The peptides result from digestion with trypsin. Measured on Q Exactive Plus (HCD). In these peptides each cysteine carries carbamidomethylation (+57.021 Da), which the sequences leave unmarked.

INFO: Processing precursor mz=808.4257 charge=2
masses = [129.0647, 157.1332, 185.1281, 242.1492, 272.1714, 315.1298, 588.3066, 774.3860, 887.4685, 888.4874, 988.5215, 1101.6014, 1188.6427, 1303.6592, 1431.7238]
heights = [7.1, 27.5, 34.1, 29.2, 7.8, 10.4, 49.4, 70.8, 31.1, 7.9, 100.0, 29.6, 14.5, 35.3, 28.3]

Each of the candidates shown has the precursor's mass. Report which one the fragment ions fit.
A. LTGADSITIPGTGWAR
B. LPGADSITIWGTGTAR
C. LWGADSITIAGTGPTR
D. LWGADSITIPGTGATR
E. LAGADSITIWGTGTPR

E, namely LAGADSITIWGTGTPR. The b and y ion matches total 0 for A, 0 for B, 2 for C, 1 for D and 11 for E.

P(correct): 99%
Matched peaks:
mz,ion
988.5215,y9
774.3860,y7
588.3066,y6
1303.6592,y12
185.1281,b2
887.4685,y8
1101.6014,y10
242.1492,b3
1431.7238,y14
157.1332,a2
1188.6427,y11
315.1298,int AGAD
272.1714,y2
129.0647,int AG